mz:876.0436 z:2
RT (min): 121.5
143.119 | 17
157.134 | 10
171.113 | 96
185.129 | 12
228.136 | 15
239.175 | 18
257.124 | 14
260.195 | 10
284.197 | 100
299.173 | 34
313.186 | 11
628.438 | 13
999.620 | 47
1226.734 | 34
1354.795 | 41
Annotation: y2 260.195, y6 628.438, y10 999.620, y13 1226.734, y15 1354.795, b2 171.113, b3 284.197, a2 143.119, internal AL-CO 157.134, internal AL 185.129, internal QV 228.136, internal GAGA 257.124, internal QVA 299.173
Ranking:
1. VALLGAGAVGSQVAALLLK (0.90)
Calculated monoisotopic mass: 1750.0717 Da
Intensity explained: 94%
Backbone bonds with an ion: 7 of 18
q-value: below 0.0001
Order taken from the database: V1-A2, G5-A6, G7-V9, G10-V13, A14-L17, L18-K19

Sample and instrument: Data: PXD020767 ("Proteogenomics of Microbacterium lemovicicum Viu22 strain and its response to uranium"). The sample analysed here came from Microbacterium sp. LEw-1055. Sample conditions: strain: Viu22. The protease here was trypsin. Spectra were acquired on Q Exactive HF.